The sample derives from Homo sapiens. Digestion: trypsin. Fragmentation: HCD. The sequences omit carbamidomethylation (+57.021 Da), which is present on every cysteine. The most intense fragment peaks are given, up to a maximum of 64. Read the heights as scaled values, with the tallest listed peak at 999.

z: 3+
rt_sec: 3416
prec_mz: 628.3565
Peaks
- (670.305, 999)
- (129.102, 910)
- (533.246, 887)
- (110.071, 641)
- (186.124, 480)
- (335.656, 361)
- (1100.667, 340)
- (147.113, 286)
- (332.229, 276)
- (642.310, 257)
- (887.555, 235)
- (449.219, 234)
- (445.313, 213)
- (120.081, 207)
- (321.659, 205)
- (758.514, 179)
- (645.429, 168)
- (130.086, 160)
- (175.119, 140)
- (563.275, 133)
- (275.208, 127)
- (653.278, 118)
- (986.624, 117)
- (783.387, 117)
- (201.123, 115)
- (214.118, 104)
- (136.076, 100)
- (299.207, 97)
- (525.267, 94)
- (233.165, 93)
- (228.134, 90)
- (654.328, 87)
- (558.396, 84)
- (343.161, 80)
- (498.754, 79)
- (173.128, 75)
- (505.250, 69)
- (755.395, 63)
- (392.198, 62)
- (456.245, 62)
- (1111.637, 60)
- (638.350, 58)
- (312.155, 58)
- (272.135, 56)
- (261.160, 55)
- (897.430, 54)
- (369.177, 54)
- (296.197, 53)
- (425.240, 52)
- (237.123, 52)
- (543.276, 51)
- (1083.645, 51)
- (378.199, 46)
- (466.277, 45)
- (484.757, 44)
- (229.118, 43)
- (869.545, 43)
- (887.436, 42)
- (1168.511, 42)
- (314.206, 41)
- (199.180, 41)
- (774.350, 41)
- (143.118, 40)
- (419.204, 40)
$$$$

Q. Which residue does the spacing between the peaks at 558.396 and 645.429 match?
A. They sit 87.033 apart, and that matches serine (S) (residue mass 87.032).

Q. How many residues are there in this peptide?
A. Length: 16 residues.

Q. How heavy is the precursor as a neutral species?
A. Neutral mass = 3 × (m/z − 1.00728) = 1882.048 Da.

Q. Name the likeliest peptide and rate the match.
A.
1. RDFNHINVELSLLGKK: 0.99

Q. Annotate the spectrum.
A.
* 110.071 = immonium H
* 120.081 = immonium F
* 129.102 = y1-H2O+
* 130.086 = y1-NH3+
* 147.113 = y1+
* 173.128 = int LS-CO
* 186.124 = int GK
* 201.123 = int LS
* 214.118 = int NV
* 228.134 = int IN
* 229.118 = int VE
* 272.135 = b2+
* 275.208 = y2+
* 296.197 = int LSL-H2O
* 299.207 = int LGK
* 314.206 = int LSL
* 332.229 = y3+
* 335.656 = b5++
* 343.161 = int NVE
* 392.198 = b6++
* 419.204 = b3+
* 445.313 = y4+
* 449.219 = b7++
* 456.245 = int INVE
* 498.754 = b8++
* 505.250 = a4+
* 533.246 = b4+
* 558.396 = y5+
* 563.275 = b9++
* 642.310 = a5+
* 645.429 = y6+
* 653.278 = b5-NH3+
* 654.328 = b11-H2O++
* 670.305 = b5+
* 755.395 = a6+
* 758.514 = y7+
* 783.387 = b6+
* 869.545 = y8-H2O+
* 887.555 = y8+
* 897.430 = b7+
* 986.624 = y9+
* 1083.645 = y10-NH3+
* 1100.667 = y10+

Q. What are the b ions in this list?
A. b2, b3, b4, b5, b6, b7, b8 and b9.

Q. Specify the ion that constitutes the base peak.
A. The m/z 670.305 peak is b5+, meaning the first 5 residues (RDFNH), charge 1+.

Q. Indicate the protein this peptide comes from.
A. Large ribosomal subunit protein uL6 (RPL9, P32969), residues 36 to 51.

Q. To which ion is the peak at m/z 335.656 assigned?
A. m/z 335.656 = b5++; the first 5 residues (RDFNH), charge 2+.